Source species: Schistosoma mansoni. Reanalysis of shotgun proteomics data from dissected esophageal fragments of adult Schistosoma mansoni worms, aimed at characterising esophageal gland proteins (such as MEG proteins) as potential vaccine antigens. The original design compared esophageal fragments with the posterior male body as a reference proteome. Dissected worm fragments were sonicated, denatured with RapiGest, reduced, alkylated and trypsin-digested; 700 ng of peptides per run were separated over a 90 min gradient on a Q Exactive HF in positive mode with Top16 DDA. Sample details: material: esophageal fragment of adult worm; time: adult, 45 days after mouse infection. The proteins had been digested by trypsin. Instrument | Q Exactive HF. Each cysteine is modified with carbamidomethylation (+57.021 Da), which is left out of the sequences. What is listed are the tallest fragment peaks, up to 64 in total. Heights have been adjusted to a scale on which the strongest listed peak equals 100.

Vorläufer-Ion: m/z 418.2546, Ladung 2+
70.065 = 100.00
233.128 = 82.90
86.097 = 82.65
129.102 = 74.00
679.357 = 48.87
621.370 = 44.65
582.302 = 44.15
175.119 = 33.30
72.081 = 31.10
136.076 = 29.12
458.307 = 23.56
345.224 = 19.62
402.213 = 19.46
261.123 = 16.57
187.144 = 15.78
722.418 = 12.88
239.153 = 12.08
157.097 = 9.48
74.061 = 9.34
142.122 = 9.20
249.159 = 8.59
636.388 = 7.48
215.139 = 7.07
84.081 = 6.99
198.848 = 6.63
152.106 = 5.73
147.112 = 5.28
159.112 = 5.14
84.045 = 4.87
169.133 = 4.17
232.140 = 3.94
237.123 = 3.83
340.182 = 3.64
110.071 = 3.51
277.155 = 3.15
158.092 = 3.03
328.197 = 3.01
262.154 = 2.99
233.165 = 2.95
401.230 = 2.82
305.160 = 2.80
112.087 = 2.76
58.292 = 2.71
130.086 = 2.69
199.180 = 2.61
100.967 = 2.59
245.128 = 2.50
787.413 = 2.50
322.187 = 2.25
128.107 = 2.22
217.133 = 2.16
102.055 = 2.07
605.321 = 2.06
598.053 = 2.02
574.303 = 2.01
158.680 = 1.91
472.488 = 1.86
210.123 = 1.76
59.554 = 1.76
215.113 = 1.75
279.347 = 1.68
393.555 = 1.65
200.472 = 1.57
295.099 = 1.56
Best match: LTYILGR
Certainty: very high
Elemental formula: C39H66N10O10 | Theoretical neutral mass: 834.4963 Da | Precursor mass error: -2.0 ppm | Backbone bonds with an ion: 6 of 6 | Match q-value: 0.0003 | Protein: LsmAD domain-containing protein (A0A5K4F317) | Residues: 49-55 | Species: Schistosoma mansoni | Measured neutral mass: 834.495 Da | Stretches of unproven order: none
Peak annotations:
y1	175.119
y2	232.140
y3	345.224
y4	458.307
y5	621.370
y6	722.418
b2	215.139
y1-NH3	158.092
y2-NH3	215.113
y3-NH3	328.197
a2	187.144
immonium T	74.061
immonium L/I	86.097
immonium R-NH3	112.087
immonium Y	136.076